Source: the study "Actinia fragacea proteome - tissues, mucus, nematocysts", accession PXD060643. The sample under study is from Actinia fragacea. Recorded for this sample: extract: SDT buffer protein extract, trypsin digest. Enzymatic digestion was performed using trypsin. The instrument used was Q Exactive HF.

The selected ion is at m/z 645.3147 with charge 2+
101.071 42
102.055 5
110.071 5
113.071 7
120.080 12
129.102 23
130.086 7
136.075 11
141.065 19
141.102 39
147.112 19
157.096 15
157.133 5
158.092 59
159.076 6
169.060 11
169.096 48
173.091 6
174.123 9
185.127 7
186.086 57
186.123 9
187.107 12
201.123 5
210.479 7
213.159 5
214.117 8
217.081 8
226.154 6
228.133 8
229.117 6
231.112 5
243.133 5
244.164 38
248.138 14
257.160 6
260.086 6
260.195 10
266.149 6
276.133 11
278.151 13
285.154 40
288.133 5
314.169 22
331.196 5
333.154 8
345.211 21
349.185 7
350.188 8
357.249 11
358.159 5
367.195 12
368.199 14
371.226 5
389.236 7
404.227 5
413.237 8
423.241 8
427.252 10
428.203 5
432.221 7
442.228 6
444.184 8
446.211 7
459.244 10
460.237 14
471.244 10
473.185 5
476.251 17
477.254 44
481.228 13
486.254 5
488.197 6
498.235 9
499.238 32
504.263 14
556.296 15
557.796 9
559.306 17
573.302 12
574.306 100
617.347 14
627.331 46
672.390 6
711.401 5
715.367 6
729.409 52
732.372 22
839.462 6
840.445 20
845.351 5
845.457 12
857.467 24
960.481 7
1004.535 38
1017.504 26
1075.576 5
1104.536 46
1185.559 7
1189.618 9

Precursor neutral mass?
Neutral mass: 1288.615 Da; formula: (m/z − 1.00728) × 2.

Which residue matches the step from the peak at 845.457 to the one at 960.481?
The distance between the peaks is 115.024, which fits the residue mass of aspartate (D), 115.027.

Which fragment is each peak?
y1+ 147.112, y2+ 260.195, y3+ 389.236, y4+ 504.263, y5+ 617.347, y6+ 732.372, y7+ 845.457, y8+ 960.481, y9+ 1017.504, y10+ 1104.536, b2+ 186.086, y1-H2O+ 129.102, y1-NH3+ 130.086, y3-H2O+ 371.226, y4-H2O+ 486.254, b2-NH3+ 169.060, a2+ 158.092, int SGD 260.086, int IDE 358.159, int IDEI 471.244, int DIDE 473.185, E immonium 102.055

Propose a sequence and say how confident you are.
1. NASGDIDIDEIK	99%